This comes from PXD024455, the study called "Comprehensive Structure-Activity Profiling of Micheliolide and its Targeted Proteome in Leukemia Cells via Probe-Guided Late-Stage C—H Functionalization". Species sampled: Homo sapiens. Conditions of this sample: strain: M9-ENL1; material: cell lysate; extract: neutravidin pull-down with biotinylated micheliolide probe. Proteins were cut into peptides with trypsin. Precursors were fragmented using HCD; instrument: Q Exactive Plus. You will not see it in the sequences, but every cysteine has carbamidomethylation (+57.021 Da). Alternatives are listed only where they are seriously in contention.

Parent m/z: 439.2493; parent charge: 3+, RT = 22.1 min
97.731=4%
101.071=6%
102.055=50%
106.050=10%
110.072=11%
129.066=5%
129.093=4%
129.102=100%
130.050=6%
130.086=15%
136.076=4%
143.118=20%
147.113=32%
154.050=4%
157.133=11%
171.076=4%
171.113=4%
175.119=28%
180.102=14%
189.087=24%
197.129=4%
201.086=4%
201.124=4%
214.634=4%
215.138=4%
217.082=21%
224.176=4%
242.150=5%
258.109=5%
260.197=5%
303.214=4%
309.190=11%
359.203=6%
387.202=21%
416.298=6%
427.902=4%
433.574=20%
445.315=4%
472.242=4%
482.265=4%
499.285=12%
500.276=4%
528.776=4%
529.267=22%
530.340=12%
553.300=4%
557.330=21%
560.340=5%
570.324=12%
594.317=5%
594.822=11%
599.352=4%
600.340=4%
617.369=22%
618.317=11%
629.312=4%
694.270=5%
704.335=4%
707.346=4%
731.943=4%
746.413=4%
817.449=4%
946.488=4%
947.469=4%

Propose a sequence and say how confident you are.
1. KLQEAESNLRK (confidence 0.99)

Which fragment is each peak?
{"147.113": "y1", "303.214": "y2", "416.298": "y3", "530.340": "y4", "617.369": "y5", "309.190": "y5^2", "746.413": "y6", "817.449": "y7", "946.488": "y8", "594.317": "y10^2", "499.285": "b4", "570.324": "b5", "129.102": "y1-18", "130.086": "y1-17", "599.352": "y5-18", "600.340": "y5-17", "528.776": "y9-18^2", "529.267": "y9-17^2", "224.176": "b2-18", "482.265": "b4-17", "553.300": "b5-17", "433.574": "parent-17^3", "101.071": "Q immonium", "102.055": "E immonium"}

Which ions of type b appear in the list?
b4 and b5.